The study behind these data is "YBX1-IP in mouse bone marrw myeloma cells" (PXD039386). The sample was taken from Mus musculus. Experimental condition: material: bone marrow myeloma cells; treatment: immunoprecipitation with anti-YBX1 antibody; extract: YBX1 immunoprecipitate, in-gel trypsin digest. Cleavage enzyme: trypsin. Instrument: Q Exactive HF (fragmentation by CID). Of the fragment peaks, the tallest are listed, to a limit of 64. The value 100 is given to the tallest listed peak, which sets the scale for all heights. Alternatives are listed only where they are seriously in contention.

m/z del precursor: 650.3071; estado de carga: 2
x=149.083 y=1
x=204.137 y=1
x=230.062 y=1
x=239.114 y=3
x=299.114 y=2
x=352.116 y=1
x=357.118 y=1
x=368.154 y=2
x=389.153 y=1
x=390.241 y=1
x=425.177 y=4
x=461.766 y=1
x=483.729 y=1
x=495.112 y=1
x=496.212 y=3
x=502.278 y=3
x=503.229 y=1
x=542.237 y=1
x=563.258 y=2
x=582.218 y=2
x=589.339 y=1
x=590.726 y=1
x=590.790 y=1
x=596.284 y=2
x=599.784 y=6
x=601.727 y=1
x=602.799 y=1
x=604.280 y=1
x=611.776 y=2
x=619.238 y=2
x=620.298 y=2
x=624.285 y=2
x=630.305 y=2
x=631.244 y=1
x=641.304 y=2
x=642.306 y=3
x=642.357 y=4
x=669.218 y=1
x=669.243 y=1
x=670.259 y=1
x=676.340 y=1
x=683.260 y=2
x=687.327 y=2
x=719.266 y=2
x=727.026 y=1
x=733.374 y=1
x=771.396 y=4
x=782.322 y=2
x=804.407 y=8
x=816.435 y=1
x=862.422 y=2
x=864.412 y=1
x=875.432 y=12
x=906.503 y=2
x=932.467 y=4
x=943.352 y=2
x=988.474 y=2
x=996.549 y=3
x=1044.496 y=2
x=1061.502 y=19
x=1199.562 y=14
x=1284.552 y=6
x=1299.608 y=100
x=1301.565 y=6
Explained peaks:
y4: 563.258
y5: 676.340
y6: 804.407
y7: 875.432
y8: 1061.502
y9(2+): 599.784
b2: 239.114
b3: 425.177
b4: 496.212
y8-17: 1044.496
y9-18(2+): 590.790
p-18(2+): 641.304
p: 1299.608
ID: THE(cam)AQIQEMR (0.75)
Observed mass: 1298.600 Da